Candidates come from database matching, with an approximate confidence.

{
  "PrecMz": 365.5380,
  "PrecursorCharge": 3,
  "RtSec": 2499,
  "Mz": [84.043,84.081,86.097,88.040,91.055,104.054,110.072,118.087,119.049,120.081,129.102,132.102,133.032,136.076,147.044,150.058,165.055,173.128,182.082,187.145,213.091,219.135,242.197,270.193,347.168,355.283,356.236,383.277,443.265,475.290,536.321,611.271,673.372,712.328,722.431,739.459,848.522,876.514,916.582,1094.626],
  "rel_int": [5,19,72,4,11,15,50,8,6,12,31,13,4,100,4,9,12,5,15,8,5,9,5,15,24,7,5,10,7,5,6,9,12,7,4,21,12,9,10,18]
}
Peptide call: RLLTDRASY - high, 98%
Theoretical neutral mass: 1093.5880 Da
Mass error: +3.8 ppm
Explained intensity: 39%
Bonds covered: 3 of 8
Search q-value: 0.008
Protein match: Alpha-(1,3)-fucosyltransferase 4 (FUT4, P22083)
Position in protein: 221-229
Species: Homo sapiens
Residues the ladder does not order: R1-L2, T4-S8
Assigned peaks:
136.08  immonium Y
86.10  immonium L/I
270.19  b2
182.08  y1
383.28  b3
712.33  y6
355.28  a3
242.20  a2
88.04  immonium D

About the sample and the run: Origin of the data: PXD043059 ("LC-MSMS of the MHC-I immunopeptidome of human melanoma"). The sample material stems from Homo sapiens. Conditions of this sample: extract: MHC class I immunoprecipitated peptides. Keep in mind that nobody digested this sample with a protease before measuring it. The measurements were made on orbitrap.